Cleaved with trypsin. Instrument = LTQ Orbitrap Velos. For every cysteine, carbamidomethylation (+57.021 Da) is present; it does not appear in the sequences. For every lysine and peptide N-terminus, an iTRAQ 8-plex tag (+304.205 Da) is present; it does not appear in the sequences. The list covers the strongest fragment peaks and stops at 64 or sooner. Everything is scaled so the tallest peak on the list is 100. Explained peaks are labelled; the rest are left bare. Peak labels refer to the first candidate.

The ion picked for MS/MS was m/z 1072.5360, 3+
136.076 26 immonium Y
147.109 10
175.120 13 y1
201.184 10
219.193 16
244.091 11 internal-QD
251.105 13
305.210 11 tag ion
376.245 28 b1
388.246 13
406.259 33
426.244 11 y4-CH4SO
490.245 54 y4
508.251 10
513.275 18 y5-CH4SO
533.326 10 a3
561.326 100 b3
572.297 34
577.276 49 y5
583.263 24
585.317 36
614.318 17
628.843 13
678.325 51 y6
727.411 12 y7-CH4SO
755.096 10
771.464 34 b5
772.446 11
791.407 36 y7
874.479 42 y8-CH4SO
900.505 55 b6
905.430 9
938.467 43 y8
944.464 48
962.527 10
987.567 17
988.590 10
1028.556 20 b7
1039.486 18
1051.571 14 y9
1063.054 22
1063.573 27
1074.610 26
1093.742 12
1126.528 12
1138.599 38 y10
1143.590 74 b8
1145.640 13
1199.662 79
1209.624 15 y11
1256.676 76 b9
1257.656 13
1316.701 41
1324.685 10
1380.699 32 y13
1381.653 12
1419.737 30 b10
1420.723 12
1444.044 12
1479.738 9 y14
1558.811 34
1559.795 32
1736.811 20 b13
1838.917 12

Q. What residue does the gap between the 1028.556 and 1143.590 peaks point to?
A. Between the peaks lies a gap of 115.034, matching aspartate (D), for which the residue mass is 115.027.

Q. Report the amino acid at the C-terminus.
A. It is arginine (R).

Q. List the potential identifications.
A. ANAPLEQDLYSDDVGNASLFLTSPM[Oxidation]AR 99%

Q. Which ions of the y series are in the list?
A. y1, y4, y5, y6, y7, y8, y9, y10, y11, y13 and y14.

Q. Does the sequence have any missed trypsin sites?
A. None.